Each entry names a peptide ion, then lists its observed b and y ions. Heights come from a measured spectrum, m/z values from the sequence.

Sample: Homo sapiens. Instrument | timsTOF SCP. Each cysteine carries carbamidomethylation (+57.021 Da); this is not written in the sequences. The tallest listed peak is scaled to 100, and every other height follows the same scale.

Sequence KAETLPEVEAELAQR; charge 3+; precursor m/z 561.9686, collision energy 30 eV
320.687	52	b(6)++
374.215	36	y(3)
385.208	62	b(7)++
408.714	51	y(7)++
430.230	40	b(4)
487.299	79	y(4)
499.264	39	b(9)++
543.314	74	b(5)
571.296	70	y(10)++
599.304	62	b(11)++
616.341	53	y(5)
627.838	100	y(11)++
640.366	25	b(6)
687.378	50	y(6)
769.409	67	b(7)
816.421	42	y(7)
868.477	21	b(8)
915.489	42	y(8)
997.520	35	b(9)
1068.557	30	b(10)
1197.600	27	b(11)

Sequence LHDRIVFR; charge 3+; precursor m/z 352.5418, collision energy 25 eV
322.187	65	y(2)
403.238	58	y(6)++
421.256	36	y(3)
471.767	100	y(7)++
522.278	42	b(4)
534.340	32	y(4)
635.362	20	b(5)

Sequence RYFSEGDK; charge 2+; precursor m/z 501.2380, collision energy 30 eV
262.140	81	y(2)
319.161	100	y(3)
448.204	72	y(4)
467.240	68	b(3)
535.236	49	y(5)
554.272	45	b(4)
682.304	72	y(6)
683.315	59	b(5)
740.336	65	b(6)
845.368	55	y(7)
855.363	88	b(7)

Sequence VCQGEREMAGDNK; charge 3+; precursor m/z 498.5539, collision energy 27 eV
260.106	26	b(2)
261.156	53	y(2)
376.183	22	y(3)
388.165	37	b(3)
433.204	35	y(4)
460.716	60	y(8)++
495.710	65	b(8)++
504.241	58	y(5)
525.238	45	y(9)++
553.748	54	y(10)++
617.253	52	b(11)++
617.778	100	y(11)++
635.282	36	y(6)
697.793	50	y(12)++
764.324	22	y(7)
859.373	17	b(7)

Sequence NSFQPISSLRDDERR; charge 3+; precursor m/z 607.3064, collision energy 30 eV
331.220	23	y(2)
349.151	43	b(3)
460.263	6	y(3)
477.209	43	b(4)
523.771	30	y(8)++
567.286	27	y(9)++
575.290	20	y(4)
623.829	36	y(10)++
672.355	100	y(11)++
736.384	34	y(12)++
809.918	27	y(13)++
853.434	35	y(14)++